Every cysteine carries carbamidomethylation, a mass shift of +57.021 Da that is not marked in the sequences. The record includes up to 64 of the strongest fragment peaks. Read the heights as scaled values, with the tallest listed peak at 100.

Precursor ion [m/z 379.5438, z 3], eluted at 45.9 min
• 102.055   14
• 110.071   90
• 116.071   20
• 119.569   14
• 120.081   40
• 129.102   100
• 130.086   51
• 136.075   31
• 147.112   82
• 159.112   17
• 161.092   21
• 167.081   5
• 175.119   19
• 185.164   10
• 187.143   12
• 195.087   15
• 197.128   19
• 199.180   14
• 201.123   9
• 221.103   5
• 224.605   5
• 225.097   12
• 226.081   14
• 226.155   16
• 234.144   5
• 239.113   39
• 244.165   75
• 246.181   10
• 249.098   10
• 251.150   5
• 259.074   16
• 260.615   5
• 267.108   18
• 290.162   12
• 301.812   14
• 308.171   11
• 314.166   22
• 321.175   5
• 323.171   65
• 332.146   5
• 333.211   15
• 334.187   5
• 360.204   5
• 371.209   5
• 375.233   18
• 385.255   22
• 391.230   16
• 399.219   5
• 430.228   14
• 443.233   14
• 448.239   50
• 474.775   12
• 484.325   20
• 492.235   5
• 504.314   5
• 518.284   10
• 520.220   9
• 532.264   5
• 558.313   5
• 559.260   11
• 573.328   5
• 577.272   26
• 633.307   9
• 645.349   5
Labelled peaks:
147.112 y1 +K
244.165 y2 +P
391.230 y3 +F
504.314 y4 +I
474.775 y8(2+)
518.284 y9(2+) +S
520.220 b5
260.615 b5(2+)
633.307 b6 +L
129.102 y1-H2O
130.086 y1-NH3
226.155 y2-H2O
161.092 a2
308.171 internal GHL
332.146 internal HGH
110.071 imm. H
120.081 imm. F
Interpretation: TSHGHLIFPK, high
Mass error: -3.7 ppm
Explained intensity: 44%
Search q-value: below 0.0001
Protein's organism: Homo sapiens
Measured neutral mass: 1135.610 Da
Stretches of unproven order: H3-H5

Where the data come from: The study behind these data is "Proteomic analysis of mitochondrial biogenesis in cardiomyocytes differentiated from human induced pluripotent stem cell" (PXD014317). Species in the dataset: Homo sapiens and Mus musculus. Sample details: material: iPSC-derived cardiomyocytes; time: day 105 of differentiation; extract: mitochondria-enriched protein extract. Proteins were cut into peptides with trypsin. The mass spectrometer was Q Exactive.